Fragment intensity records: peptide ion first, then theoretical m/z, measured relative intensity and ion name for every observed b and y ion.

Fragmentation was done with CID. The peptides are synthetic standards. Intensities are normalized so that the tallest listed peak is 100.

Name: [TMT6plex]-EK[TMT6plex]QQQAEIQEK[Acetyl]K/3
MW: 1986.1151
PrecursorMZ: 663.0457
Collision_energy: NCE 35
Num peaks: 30
317.218 24 y2
359.213 5 b1
408.727 2 y6++
422.768 6 b3++
446.261 3 y3
486.798 14 b4++
508.275 1 y8++
550.827 15 b5++
572.304 5 y9++
574.320 7 y4
586.345 14 b6++
636.333 17 y10++
650.867 35 b7++
687.404 6 y5
707.409 42 b8++
716.471 11 b2
771.438 62 b9++
814.962 8 y11++
816.446 4 y6
835.959 100 b10++
844.529 72 b3
887.483 6 y7
921.012 27 b11++
972.588 2 b4
1015.542 1 y8
1100.646 1 b5
1143.600 1 y9
1171.684 2 b6
1300.726 3 b7
1413.810 3 b8

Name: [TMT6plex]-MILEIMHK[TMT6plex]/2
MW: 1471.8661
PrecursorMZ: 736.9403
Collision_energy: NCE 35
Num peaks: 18
361.211 51 b1
376.276 76 y1
443.755 9 y5++
474.295 85 b2
500.297 3 y6++
513.335 83 y2
549.306 1 b7++
556.839 5 y7++
587.379 42 b3
644.375 77 y3
716.421 100 b4
757.459 61 y4
829.505 85 b5
886.502 49 y5
960.546 85 b6
999.586 72 y6
1097.605 33 b7
1112.670 47 y7

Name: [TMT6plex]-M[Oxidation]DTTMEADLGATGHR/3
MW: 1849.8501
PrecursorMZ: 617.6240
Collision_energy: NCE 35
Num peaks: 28
235.627 2 y4++
299.656 3 y6++
312.178 2 y2
356.198 7 y7++
369.199 8 y3
377.206 4 b1
413.712 2 y8++
449.230 4 y9++
470.247 12 y4
492.233 3 b2
513.752 12 y10++
541.284 13 y5
579.272 6 y11++
593.280 27 b3
598.306 100 y6
629.796 4 y12++
680.320 5 y13++
694.328 2 b4
711.390 13 y7
737.833 2 y14++
825.368 12 b5
826.417 19 y8
838.877 7 b14++
897.454 5 y9
954.411 5 b6
1025.448 3 b7
1026.496 3 y10
1140.475 12 b8

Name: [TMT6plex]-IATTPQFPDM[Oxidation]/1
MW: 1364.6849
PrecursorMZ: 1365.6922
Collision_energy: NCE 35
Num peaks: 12
414.291 3 b2
515.339 7 b3
525.201 5 y4
616.387 43 b4
750.313 29 y6
841.498 27 b6
851.360 5 y7
952.408 2 y8
988.567 100 b7
1023.445 4 y9
1085.619 2 b8
1200.646 70 b9